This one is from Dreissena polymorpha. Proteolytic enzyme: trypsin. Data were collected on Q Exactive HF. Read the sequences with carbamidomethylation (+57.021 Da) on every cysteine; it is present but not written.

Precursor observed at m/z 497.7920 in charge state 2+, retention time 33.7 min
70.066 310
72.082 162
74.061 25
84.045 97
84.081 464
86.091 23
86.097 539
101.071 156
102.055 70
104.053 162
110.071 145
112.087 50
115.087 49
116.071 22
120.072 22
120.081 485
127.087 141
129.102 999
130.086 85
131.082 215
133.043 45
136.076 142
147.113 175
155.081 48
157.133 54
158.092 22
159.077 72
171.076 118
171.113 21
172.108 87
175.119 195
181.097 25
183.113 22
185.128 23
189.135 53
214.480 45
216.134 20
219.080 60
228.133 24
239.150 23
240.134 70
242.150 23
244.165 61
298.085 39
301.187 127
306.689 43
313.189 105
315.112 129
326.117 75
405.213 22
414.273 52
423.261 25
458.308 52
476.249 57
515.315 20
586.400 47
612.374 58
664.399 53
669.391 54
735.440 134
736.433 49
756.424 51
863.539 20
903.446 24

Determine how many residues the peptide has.
Peptide length = 8 residues.

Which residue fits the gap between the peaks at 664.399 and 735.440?
The gap is 71.041, which matches alanine (A), residue mass 71.037.

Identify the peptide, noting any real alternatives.
MKALQYIK
Est. probability: 99%

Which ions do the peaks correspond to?
Q-NH3 immonium 84.045, K-NH3 immonium 84.081, L/I immonium 86.097, Q immonium 101.071, M immonium 104.053, y1-H2O 129.102, y1-NH3 130.086, Y immonium 136.076, y1 147.113, y3 423.261, y5 664.399, y6 735.440, y7 863.539

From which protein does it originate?
Actin-modulator (DPMN_121119, A0A9D4GPX7), residues 217 to 224; it is shared, with other genes numbering 3.

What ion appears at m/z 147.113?
Identity of m/z 147.113: y1 - the last residue (K), charge 1+.

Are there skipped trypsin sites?
1 found, after K2.